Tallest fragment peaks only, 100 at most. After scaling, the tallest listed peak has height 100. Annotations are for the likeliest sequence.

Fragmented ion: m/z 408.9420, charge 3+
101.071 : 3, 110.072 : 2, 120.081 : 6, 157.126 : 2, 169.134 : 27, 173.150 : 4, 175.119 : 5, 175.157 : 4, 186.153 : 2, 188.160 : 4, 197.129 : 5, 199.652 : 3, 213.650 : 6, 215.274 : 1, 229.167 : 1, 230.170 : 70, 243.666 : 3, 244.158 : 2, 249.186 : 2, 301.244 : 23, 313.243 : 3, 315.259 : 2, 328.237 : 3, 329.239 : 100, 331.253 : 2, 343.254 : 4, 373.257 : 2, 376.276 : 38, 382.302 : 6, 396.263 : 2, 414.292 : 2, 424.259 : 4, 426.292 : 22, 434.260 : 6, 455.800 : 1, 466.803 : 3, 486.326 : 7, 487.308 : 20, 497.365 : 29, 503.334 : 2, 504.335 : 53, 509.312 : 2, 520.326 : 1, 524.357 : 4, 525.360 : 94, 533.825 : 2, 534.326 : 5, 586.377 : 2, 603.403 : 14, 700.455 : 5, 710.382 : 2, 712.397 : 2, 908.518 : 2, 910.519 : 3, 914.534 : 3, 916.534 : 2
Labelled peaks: 101.071 -> Q immonium, 169.134 -> internal PV-CO, 197.129 -> internal PV, 230.170 -> intact tag, 244.158 -> y2-NH3 2+, 301.244 -> a1, 329.239 -> b1, 376.276 -> y1, 424.259 -> internal VPVQ, 426.292 -> b2, 486.326 -> y2-H2O, 487.308 -> y2-NH3, 497.365 -> a3, 504.335 -> y2, 525.360 -> b3, 586.377 -> y3-NH3, 603.403 -> y3, 700.455 -> y4
Likeliest peptide: [TMT6plex]-VPVPVQK[TMT6plex] (near certain)
Modified residues: a TMT 6/10/11-plex tag on the N-terminus and a TMT 6/10/11-plex tag on K7; Elemental formula: C52[13C]8H103N11[15N]2O13; Monoisotopic mass: 1223.8007 Da; Share of listed intensity explained: 82%; Protein's organism: Mus musculus; Precursor neutral mass: 1223.804 Da

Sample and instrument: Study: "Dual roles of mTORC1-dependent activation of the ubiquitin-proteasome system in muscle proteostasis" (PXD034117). The biological source of the sample is Mus musculus. Proteomics of mouse muscle with chronic mTORC1 stimulation through muscle-specific Tsc1 deletion, with or without PKB/Akt stimulation, compared with controls. The study tests how mTORC1 drives ubiquitin-proteasome system stimulation and muscle atrophy. Recorded for this sample: material: skeletal muscle. The protease here was trypsin. For these measurements the instrument was Q Exactive HF.